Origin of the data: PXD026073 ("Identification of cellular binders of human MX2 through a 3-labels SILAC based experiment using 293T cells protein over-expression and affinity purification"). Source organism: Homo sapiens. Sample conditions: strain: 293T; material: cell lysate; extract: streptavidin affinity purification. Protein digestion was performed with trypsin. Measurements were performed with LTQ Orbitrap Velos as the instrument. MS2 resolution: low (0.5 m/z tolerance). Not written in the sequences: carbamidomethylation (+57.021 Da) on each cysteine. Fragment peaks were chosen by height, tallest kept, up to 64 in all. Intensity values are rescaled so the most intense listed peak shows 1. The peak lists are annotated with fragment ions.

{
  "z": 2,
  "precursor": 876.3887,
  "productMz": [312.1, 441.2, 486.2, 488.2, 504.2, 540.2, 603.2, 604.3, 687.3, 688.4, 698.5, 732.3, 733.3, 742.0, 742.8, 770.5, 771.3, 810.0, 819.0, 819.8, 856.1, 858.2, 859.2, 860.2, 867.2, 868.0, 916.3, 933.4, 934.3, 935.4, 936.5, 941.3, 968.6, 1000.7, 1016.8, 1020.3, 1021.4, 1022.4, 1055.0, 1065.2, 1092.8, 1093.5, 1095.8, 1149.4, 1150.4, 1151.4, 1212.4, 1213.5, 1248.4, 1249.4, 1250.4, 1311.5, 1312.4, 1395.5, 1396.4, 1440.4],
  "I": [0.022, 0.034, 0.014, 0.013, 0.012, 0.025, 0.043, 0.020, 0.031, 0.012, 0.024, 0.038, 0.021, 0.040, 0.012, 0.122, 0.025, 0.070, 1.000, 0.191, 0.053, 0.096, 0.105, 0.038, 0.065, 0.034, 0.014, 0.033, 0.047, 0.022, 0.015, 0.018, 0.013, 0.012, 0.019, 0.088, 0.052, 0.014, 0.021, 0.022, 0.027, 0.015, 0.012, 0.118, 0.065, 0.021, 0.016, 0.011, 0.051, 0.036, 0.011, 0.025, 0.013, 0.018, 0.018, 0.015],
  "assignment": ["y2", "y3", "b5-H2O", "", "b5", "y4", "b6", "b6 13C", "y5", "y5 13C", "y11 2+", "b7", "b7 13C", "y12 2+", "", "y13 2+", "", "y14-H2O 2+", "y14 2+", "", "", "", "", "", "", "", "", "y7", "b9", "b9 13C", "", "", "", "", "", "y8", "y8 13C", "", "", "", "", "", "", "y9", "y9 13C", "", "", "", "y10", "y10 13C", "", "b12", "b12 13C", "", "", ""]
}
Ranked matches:
- DPGSFVESDMFVEHR: 0.99
Mods: none; Molecular formula: C76H110N20O26S; Theoretical neutral mass: 1750.7621 Da; Cleavages seen: 13 of 14; Organism: Homo sapiens; Precursor neutral mass: 1750.763 Da; Specificity: one end was not made by the enzyme; Order not shown by the fragments: H14-R15